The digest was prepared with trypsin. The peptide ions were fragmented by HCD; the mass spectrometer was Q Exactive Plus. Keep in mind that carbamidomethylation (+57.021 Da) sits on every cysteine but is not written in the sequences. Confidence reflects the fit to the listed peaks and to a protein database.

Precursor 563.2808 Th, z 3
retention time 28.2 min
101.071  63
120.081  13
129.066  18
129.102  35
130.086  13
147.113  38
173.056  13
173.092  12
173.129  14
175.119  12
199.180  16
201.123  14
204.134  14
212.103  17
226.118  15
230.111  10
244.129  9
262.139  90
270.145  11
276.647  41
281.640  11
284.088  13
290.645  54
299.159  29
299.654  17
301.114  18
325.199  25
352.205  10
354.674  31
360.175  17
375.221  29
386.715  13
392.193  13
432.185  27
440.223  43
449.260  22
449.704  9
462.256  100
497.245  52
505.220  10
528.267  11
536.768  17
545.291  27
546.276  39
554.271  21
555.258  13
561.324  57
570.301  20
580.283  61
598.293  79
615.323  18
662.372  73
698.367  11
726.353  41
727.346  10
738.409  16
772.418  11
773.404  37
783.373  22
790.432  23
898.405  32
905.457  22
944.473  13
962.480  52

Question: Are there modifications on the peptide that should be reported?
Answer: No, none to report.

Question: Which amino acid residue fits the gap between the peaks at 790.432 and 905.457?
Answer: With a residue mass of 115.027, aspartate (D) matches the gap of 115.025.

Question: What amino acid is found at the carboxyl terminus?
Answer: K = lysine.

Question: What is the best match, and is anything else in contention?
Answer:
#1 RPADGTQGDQTVSIDK: 99%

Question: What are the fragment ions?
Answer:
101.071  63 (Imm-Q)
120.081  13 (?)
129.066  18 (?)
129.102  35 (y1-H2O)
130.086  13 (y1-NH3)
147.113  38 (y1)
173.056  13 (int. DG)
173.092  12 (?)
173.129  14 (int. TV-CO)
175.119  12 (?)
199.180  16 (?)
201.123  14 (int. TV)
204.134  14 (?)
212.103  17 (b4-NH3^2)
226.118  15 (?)
230.111  10 (int. TQ)
244.129  9 (y2-H2O)
262.139  90 (y2)
270.145  11 (?)
276.647  41 (?)
281.640  11 (?)
284.088  13 (?)
290.645  54 (b6-H2O^2)
299.159  29 (?)
299.654  17 (b6^2)
301.114  18 (int. QGD)
325.199  25 (b3)
352.205  10 (?)
354.674  31 (b7-H2O^2)
360.175  17 (?)
375.221  29 (y3)
386.715  13 (y7-H2O^2)
392.193  13 (b8^2)
432.185  27 (?)
440.223  43 (b4)
449.260  22 (?)
449.704  9 (b9^2)
462.256  100 (y4)
497.245  52 (b5)
505.220  10 (b10-NH3^2)
528.267  11 (?)
536.768  17 (y10-H2O^2)
545.291  27 (?)
546.276  39 (?)
554.271  21 (?)
555.258  13 (b11-H2O^2)
561.324  57 (y5)
570.301  20 (a6)
580.283  61 (b6-H2O)
598.293  79 (b6)
615.323  18 (?)
662.372  73 (y6)
698.367  11 (?)
726.353  41 (b7)
727.346  10 (?)
738.409  16 (?)
772.418  11 (y7-H2O)
773.404  37 (y7-NH3)
783.373  22 (b8)
790.432  23 (y7)
898.405  32 (b9)
905.457  22 (y8)
944.473  13 (y9-H2O)
962.480  52 (y9)

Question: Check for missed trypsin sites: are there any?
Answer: It has none.

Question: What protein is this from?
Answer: Eukaryotic translation initiation factor 4 gamma 2 (AXG93_2145s1300, A0A176VZX5), residues 1172 to 1187; the same sequence is also encoded elsewhere (other genes: 1).

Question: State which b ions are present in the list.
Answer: b3, b4, b5, b6, b7, b8 and b9.

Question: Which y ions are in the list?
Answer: y1, y2, y3, y4, y5, y6, y7, y8 and y9.